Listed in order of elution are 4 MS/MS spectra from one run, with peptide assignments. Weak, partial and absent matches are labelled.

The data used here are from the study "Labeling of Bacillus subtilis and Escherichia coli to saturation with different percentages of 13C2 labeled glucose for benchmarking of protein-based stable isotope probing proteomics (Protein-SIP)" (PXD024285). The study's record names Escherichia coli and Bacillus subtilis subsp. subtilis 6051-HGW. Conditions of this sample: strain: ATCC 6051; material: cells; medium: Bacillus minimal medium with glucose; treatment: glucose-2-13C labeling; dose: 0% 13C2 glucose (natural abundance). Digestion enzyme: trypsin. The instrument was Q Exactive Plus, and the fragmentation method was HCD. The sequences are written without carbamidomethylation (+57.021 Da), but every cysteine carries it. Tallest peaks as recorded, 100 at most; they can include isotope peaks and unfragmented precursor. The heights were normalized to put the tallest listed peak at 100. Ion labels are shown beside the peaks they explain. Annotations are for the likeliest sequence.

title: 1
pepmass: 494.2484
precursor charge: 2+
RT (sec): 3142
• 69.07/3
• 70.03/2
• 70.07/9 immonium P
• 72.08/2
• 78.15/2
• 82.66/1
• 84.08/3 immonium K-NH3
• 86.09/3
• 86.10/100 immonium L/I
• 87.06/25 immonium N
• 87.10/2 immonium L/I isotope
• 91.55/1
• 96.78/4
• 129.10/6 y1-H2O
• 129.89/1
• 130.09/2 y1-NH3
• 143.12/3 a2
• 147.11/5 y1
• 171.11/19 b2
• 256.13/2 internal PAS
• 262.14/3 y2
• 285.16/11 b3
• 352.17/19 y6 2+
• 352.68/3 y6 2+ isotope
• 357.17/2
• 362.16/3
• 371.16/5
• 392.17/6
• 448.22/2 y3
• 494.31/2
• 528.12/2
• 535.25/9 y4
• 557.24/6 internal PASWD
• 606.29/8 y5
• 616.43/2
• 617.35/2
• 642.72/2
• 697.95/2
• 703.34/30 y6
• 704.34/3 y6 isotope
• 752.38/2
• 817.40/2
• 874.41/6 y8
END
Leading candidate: IGNPASWDK (very strong)
Protein's organism: Bacillus subtilis
Stretches of unproven order: none

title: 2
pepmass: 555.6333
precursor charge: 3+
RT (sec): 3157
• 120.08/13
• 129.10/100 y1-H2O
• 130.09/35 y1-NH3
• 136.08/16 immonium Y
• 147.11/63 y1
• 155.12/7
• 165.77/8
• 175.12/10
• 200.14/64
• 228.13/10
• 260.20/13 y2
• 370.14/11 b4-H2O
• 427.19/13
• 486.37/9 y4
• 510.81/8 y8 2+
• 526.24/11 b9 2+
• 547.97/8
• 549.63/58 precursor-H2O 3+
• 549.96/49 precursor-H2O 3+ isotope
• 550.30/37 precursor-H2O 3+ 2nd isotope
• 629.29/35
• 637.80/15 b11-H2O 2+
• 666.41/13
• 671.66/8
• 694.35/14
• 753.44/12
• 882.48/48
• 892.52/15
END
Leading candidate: QSGDKEKDYQLLLK (strong)
Protein's organism: Bacillus subtilis
Stretches of unproven order: Q1-E6, K7-Y9

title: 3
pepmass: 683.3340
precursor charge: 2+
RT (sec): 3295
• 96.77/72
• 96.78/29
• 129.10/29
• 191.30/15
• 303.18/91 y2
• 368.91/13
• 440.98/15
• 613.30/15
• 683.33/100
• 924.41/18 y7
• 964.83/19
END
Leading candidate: KDVVDEVYDQR (weak)

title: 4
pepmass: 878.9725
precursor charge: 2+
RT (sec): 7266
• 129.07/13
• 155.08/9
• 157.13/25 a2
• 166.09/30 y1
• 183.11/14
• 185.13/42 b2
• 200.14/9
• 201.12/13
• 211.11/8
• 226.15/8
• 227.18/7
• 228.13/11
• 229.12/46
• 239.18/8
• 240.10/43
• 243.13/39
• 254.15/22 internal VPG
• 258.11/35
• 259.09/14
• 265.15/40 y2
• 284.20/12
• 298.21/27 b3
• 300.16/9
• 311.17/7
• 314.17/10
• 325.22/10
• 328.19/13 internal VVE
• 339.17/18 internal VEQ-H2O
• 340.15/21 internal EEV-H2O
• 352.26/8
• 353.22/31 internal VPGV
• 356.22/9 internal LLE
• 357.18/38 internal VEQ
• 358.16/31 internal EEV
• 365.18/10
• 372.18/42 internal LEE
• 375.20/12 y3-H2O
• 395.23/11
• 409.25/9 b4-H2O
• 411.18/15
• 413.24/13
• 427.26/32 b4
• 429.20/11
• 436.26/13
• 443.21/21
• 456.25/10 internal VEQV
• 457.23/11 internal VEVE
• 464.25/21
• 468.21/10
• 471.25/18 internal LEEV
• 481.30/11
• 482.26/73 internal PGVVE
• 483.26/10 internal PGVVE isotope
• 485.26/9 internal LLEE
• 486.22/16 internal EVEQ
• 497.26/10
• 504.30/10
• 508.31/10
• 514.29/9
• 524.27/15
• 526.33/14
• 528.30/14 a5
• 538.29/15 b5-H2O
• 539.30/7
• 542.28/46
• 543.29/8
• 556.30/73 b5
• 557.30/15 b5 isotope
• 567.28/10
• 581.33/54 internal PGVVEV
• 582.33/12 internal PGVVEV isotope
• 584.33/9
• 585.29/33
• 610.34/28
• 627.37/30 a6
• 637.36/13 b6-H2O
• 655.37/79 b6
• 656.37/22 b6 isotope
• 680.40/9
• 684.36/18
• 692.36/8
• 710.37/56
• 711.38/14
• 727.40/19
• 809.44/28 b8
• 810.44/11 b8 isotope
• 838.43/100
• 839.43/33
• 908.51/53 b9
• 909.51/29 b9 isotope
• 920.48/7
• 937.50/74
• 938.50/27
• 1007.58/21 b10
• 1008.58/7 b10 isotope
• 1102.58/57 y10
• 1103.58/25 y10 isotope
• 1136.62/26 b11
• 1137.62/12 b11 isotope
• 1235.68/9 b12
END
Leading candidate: ALLEEVPGVVEVEQVF (very strong)
Protein's organism: Bacillus subtilis
Stretches of unproven order: A1-L2, P7-G8, E13-Q14